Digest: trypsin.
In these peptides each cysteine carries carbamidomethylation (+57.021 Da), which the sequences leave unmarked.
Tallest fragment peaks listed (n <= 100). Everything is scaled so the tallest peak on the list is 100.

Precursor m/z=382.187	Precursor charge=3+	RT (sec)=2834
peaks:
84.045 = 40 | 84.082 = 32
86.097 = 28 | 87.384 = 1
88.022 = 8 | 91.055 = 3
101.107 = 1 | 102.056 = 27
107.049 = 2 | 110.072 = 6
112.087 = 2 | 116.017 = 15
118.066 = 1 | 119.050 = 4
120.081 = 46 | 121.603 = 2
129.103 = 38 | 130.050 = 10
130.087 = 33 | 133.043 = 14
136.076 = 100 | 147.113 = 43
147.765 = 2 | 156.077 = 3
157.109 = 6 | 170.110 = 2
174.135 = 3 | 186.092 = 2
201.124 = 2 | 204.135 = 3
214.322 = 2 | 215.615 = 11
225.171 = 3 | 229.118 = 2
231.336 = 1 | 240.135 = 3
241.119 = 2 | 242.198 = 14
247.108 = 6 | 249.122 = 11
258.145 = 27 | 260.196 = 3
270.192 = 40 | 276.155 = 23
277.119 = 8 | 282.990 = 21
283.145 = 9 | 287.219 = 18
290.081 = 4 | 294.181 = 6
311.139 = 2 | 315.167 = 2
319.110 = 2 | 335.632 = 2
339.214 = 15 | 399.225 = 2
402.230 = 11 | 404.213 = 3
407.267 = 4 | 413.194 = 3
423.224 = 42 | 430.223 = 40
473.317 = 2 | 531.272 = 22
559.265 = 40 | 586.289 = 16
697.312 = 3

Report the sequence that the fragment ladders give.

The uncharged mass of the precursor at m/z 382.187 (3+) is 1143.539 Da.

Start at 19.018 (water plus a proton) and follow the y series from the C-terminus:
y1 147.113: +128.095 = K
y2 276.155: +129.042 = E
y3 423.224: +147.069 = F
y4 586.289: +163.065 = Y
Gap between the last y ion and the whole peptide (MH+): 558.26 = an unread stretch

Starting from a proton (1.007), the b series reads from the N-terminus:
b2 270.192: +269.185 = a gap that could be L/I + R
b3 430.223: +160.031 = C(+57.02)
b4 559.265: +129.042 = E

From these steps alone: (269.185 Da)CEYFEK.

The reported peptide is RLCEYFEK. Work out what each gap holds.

269.185 = RL (calculated 269.185)
Total: 1143.538 Da calculated, 1143.539 Da from the precursor.

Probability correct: 0.99
Identified fragments:
| m/z | ion |
|---|---|
| 136.076 | imm Y |
| 120.081 | imm F |
| 147.113 | y1 |
| 423.224 | y3 |
| 270.192 | b2 |
| 430.223 | b3 |
| 84.045 | imm E-H2O |
| 559.265 | b4 |
| 129.103 | y1-H2O |
| 130.087 | y1-NH3 |
| 84.082 | imm K-NH3 |
| 86.097 | imm L/I |
| 102.056 | imm E |
| 258.145 | y2-H2O |
| 276.155 | y2 |
| 531.272 | a4 |
| 586.289 | y4 |
| 133.043 | imm C(cam) |
| 242.198 | a2 |
| 402.230 | a3 |
| 215.615 | b3++ |
| 249.122 | internal FE-CO |
| 283.145 | internal YF-CO |
| 277.119 | internal FE |
| 290.081 | internal CE |
| 413.194 | b3-NH3 |
| 311.139 | internal YF |
| 112.087 | imm R-NH3 |
| 101.107 | imm K |